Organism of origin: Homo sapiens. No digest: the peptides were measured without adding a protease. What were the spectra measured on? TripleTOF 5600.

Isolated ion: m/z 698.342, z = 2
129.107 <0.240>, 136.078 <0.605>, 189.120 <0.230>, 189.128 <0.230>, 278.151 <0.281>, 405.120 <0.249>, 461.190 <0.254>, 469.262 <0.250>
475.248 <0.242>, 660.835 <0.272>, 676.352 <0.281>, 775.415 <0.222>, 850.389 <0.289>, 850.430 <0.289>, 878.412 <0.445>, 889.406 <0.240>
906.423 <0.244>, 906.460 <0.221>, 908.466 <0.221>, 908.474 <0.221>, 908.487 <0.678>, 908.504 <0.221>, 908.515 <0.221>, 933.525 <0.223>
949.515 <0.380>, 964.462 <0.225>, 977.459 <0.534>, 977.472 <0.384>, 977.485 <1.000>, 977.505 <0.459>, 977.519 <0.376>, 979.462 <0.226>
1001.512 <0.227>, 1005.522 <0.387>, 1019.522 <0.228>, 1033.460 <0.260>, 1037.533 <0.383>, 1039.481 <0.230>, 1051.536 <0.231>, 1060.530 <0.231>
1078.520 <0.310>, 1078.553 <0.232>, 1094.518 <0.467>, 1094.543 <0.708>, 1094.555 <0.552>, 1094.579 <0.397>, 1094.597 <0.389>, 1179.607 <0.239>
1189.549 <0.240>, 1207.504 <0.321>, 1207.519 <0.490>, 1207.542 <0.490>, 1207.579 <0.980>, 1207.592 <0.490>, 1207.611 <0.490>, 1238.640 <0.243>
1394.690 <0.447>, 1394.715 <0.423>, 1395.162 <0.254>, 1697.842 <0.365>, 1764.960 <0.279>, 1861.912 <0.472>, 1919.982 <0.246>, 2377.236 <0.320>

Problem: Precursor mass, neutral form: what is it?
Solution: 1394.669 Da, calculated as (m/z − 1.00728) × 2.

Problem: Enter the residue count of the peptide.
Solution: 13 residues in total.

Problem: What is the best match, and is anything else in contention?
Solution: SDVGEYRAVTELG
Confidence: firm, 99%

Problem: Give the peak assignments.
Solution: 1094.543 y10 | 908.487 y8 | 136.078 Imm-Y | 1207.542 b11 | 878.412 b8 | 977.472 b9 | 1037.533 y9 | 1078.520 b10 | 660.835 b12(2+) | 1189.549 b11-18 | 189.120 y2 | 1019.522 y9-18